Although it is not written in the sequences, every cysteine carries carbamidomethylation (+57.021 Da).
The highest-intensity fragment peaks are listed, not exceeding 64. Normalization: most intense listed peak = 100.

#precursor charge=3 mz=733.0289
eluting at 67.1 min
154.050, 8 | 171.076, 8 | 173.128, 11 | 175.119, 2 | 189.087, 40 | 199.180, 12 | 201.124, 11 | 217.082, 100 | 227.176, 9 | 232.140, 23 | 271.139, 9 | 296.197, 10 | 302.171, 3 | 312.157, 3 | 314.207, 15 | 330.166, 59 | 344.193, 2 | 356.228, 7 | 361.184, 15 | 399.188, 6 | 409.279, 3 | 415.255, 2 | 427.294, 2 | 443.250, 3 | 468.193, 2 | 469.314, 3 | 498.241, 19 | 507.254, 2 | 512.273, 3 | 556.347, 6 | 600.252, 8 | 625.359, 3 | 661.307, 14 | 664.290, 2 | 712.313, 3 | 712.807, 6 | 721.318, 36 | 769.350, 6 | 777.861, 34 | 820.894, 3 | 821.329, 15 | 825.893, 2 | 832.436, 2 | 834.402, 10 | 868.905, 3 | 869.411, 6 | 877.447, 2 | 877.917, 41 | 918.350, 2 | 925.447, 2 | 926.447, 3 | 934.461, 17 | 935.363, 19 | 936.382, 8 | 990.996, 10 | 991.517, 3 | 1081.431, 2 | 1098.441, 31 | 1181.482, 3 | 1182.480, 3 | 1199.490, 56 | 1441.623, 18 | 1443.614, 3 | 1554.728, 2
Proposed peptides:
1. SELLSLLK[+114.0429]TYNCYHEGR, high
Elemental formula: C95H149N27O31S
Calculated mass: 2196.0634 Da
Taxon: Mus musculus
Order not fixed by the main ion series: S1-E2
Identified fragments:
internal-LS-CO: 173.128
y1: 175.119
a2: 189.087
internal-LL-CO: 199.180
internal-LS: 201.124
b2: 217.082
internal-LL: 227.176
y2: 232.140
internal-LLS-H2O: 296.197
a3: 302.171
b3-H2O: 312.157
internal-LLS: 314.207
b3: 330.166
internal-K[+114.0429]T: 344.193
internal-LK[+114.0429]: 356.228
y3: 361.184
a4: 415.255
internal-LLSL: 427.294
b4: 443.250
y7++: 468.193
internal-LLK[+114.0429]: 469.314
y4: 498.241
internal-K[+114.0429]TY: 507.254
b5-H2O: 512.273
internal-SLLK[+114.0429]: 556.347
y9++: 600.252
b6-H2O: 625.359
y5: 661.307
y10-H2O++: 712.313
y10-NH3++: 712.807
y10++: 721.318
y11-NH3++: 769.350
y11++: 777.861
y6: 821.329
y12-NH3++: 825.893
y12++: 834.402
y13-H2O++: 868.905
y13-NH3++: 869.411
y13++: 877.917
y7-NH3: 918.350
y14-H2O++: 925.447
y14++: 934.461
y15++: 990.996
y8: 1098.441
y9-H2O: 1181.482
y9-H2O isotope: 1182.480
y9: 1199.490
y10: 1441.623

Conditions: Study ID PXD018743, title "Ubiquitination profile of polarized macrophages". Species: Mus musculus. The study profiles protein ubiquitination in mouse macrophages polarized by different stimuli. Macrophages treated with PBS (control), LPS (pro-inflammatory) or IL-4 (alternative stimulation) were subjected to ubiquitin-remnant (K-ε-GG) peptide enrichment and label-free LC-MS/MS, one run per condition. Conditions of this sample: material: macrophages; treatment: vehicle (PBS); extract: K-ε-GG ubiquitin remnant peptide enrichment. The sample was digested using trypsin. Instrument: Q Exactive, HCD.